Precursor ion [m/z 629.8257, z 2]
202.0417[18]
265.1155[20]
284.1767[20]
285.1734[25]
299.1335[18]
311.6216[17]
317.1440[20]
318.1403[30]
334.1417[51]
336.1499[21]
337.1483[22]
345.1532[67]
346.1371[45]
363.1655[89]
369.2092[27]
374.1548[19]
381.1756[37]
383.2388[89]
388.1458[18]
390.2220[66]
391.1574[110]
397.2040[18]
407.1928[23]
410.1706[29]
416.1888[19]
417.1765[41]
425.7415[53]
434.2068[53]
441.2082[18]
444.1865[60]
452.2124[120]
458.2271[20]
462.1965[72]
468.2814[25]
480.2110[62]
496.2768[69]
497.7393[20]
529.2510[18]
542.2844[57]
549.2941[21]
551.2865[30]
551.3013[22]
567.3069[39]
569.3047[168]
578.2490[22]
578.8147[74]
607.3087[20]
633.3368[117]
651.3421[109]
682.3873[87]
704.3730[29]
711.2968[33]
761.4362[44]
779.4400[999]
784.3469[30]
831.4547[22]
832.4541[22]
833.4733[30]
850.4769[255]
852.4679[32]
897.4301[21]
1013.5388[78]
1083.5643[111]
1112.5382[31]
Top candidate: GSTYAPIGEVHK (99%)
Mods: none
Mass error: +1.2 ppm
Intensity explained: 61%
Protein match: Sarcoplasmic/endoplasmic reticulum calcium ATPase 2 (ATP2A2, P16615)
Protein's organism: Homo sapiens
Neutral mass: 1257.637 Da
Peptide ends: one end was not made by the enzyme
Stretches of unproven order: G1-T3, G8-E9, V10-H11
Peaks accounted for:
- int. TY, 265.1155
- y3, 383.2388
- y7(2+), 390.2220
- b4-H2O, 391.1574
- y8(2+), 425.7415
- a5, 452.2124
- b5-H2O, 462.1965
- b5, 480.2110
- int. PIGEV, 496.2768
- y5-H2O, 551.2865
- y5, 569.3047
- int. PIGEVH, 633.3368
- y6, 682.3873
- y7-H2O, 761.4362
- y7, 779.4400
- y8, 850.4769
- y9, 1013.5388
- b11, 1112.5382

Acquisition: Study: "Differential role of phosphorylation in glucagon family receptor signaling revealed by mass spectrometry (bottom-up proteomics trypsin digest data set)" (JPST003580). The sample was taken from Homo sapiens. Sample details: strain: FreeStyle 293-F; material: cells; treatment: glucagon (1-29); dose: 1 µM; time: 10 min. The digest was prepared with trypsin.